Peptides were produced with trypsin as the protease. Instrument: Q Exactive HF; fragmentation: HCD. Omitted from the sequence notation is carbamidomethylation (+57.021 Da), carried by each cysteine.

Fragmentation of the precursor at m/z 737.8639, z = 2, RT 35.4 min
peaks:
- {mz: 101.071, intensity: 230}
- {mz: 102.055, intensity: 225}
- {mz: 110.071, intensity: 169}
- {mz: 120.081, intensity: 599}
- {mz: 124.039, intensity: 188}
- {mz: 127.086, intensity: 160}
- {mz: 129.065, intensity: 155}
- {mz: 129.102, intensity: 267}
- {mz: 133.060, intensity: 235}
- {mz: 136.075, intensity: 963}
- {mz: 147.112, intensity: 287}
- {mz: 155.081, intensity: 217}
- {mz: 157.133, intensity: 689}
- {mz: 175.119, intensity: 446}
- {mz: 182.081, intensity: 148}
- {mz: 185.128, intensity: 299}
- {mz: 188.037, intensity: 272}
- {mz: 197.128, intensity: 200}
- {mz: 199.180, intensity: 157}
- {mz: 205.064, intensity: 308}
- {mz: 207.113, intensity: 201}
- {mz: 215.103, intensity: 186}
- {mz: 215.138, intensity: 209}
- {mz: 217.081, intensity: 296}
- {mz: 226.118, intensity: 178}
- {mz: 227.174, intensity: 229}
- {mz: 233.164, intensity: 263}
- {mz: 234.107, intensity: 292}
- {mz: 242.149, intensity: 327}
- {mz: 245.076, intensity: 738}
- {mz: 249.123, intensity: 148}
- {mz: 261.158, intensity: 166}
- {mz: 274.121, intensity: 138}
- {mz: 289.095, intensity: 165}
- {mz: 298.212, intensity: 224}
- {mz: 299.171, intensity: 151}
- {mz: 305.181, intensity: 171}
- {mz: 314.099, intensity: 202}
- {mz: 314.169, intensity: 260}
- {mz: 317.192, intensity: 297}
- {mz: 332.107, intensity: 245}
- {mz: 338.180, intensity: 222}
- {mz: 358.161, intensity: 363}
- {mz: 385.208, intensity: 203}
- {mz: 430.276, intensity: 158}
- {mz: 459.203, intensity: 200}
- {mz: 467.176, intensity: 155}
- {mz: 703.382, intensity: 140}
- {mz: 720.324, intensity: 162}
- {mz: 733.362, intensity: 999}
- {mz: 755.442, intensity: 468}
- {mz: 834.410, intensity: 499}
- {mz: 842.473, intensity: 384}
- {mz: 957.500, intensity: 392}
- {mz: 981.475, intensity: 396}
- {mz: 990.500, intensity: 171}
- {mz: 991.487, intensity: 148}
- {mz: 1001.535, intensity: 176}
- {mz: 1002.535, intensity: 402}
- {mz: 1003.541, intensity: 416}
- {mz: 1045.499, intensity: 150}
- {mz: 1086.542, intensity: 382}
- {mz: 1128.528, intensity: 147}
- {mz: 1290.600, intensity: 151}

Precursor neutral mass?
From (m/z − 1.00728) × 2 we get 1473.713 Da.

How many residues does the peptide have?
It has 14 residues.

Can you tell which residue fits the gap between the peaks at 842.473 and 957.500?
The difference is 115.027, which corresponds to aspartate (D), residue mass 115.027.

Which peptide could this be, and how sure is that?
AIGM(ox)EDSPDLLAAR (almost certain)

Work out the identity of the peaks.
175.119 (y1), 317.192 (y3), 430.276 (y4), 755.442 (y7), 842.473 (y8), 957.500 (y9), 1086.542 (y10), 1290.600 (y12), 185.128 (b2), 242.149 (b3), 157.133 (a2), 298.212 (int. LLA), 314.099 (int. EDS-H2O), 332.107 (int. EDS), 102.055 (imm. E)

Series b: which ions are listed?
b2 and b3.

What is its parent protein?
Asparagine synthetase [glutamine-hydrolyzing] (ASNS, P08243), residues 287 to 300.

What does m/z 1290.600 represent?
The signal at m/z 1290.600 is annotated y12: the last 12 residues (GMEDSPDLLAAR), charge 1+.

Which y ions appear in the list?
y1, y3, y4, y7, y8, y9, y10 and y12.